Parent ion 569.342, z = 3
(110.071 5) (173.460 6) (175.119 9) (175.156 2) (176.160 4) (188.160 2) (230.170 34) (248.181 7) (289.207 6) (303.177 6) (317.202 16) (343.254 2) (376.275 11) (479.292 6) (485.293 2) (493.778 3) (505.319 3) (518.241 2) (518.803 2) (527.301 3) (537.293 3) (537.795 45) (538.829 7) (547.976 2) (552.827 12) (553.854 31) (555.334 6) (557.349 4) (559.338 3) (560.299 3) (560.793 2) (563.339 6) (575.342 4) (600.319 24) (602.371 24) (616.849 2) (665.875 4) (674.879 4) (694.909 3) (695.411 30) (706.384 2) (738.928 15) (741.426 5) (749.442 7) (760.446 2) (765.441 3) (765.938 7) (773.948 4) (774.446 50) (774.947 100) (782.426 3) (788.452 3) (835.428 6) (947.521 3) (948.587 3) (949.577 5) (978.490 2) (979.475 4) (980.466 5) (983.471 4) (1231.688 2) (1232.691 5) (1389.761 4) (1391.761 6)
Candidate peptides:
  [+229.1629]-SPADK[+229.1629]FPEK[+229.1629]: confident, 99%
Mods: a TMT 6/10/11-plex tag on the N-terminus, a TMT 6/10/11-plex tag on K5 and a TMT 6/10/11-plex tag on K9 | Monoisotopic mass: 1705.0019 Da | Intensity explained: 36% | Cleavages seen: 7 of 8 | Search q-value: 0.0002
Fragment annotation:
(110.071 5)[?] (173.460 6)[?] (175.119 9)[?] (175.156 2)[?] (176.160 4)[?] (188.160 2)[?] (230.170 34)[tag ion] (248.181 7)[?] (289.207 6)[a1] (303.177 6)[?] (317.202 16)[b1] (343.254 2)[?] (376.275 11)[y1] (479.292 6)[b5^2+] (485.293 2)[b3] (493.778 3)[?] (505.319 3)[y2] (518.241 2)[?] (518.803 2)[?] (527.301 3)[?] (537.293 3)[?] (537.795 45)[?] (538.829 7)[?] (547.976 2)[?] (552.827 12)[b6^2+] (553.854 31)[y5^2+] (555.334 6)[?] (557.349 4)[?] (559.338 3)[?] (560.299 3)[?] (560.793 2)[?] (563.339 6)[precursor-18^3+] (575.342 4)[?] (600.319 24)[b4] (602.371 24)[y3] (616.849 2)[?] (665.875 4)[b8^2+] (674.879 4)[?] (694.909 3)[?] (695.411 30)[y8^2+] (706.384 2)[?] (738.928 15)[?] (741.426 5)[?] (749.442 7)[y4] (760.446 2)[?] (765.441 3)[?] (765.938 7)[?] (773.948 4)[?] (774.446 50)[?] (774.947 100)[?] (782.426 3)[?] (788.452 3)[internal PADK[+229.1629]F] (835.428 6)[?] (947.521 3)[?] (948.587 3)[?] (949.577 5)[?] (978.490 2)[?] (979.475 4)[?] (980.466 5)[?] (983.471 4)[?] (1231.688 2)[?] (1232.691 5)[?] (1389.761 4)[?] (1391.761 6)[?]

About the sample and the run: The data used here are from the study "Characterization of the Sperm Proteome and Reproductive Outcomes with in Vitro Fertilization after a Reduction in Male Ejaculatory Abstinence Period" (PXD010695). Taxon: Homo sapiens. Recorded for this sample: material: sperm from semen; clinical group: normal. Protein cleavage by trypsin. These are HCD spectra acquired on Orbitrap Fusion.